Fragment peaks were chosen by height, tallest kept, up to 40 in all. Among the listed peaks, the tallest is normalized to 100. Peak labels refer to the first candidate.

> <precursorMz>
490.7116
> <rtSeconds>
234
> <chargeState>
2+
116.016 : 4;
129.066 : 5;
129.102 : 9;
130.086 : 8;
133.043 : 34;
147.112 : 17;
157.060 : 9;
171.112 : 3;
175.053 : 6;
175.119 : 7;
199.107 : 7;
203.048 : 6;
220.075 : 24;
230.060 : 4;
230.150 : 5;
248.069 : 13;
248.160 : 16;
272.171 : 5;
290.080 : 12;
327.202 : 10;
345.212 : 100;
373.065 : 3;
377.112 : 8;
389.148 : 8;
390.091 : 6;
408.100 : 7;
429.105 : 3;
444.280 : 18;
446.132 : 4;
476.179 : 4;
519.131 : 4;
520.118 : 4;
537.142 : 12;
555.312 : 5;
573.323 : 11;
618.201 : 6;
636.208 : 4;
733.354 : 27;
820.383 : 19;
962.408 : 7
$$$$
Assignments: 147.112 [y1], 248.160 [y2], 345.212 [y3], 444.280 [y4], 573.323 [y5], 733.354 [y6], 820.383 [y7], 248.069 [b2], 408.100 [b3], 537.142 [b4], 636.208 [b5], 129.102 [y1-H2O], 130.086 [y1-NH3], 230.150 [y2-H2O], 327.202 [y3-H2O], 555.312 [y5-H2O], 230.060 [b2-H2O], 390.091 [b3-H2O], 519.131 [b4-H2O], 618.201 [b5-H2O], 133.043 [a1], 220.075 [a2], 171.112 [internal-PT-CO], 199.107 [internal-PT], 290.080 [internal-C[+57.0215]E], 377.112 [internal-SC[+57.0215]E], 389.148 [internal-C[+57.0215]EV], 476.179 [internal-SC[+57.0215]EV]
Candidate sequences:
#1 C[+57.0215]SC[+57.0215]EVPTK [99%]
Molecular formula: C38H65N11O15S2
Monoisotopic mass: 979.4103 Da
Mass error: -1.7 ppm

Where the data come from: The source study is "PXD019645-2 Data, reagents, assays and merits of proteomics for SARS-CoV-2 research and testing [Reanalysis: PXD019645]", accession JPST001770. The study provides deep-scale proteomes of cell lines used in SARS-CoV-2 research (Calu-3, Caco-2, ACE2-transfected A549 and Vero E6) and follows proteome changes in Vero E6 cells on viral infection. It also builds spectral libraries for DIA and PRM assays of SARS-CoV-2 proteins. Digestion enzyme: trypsin. Data were collected on Orbitrap Fusion Lumos.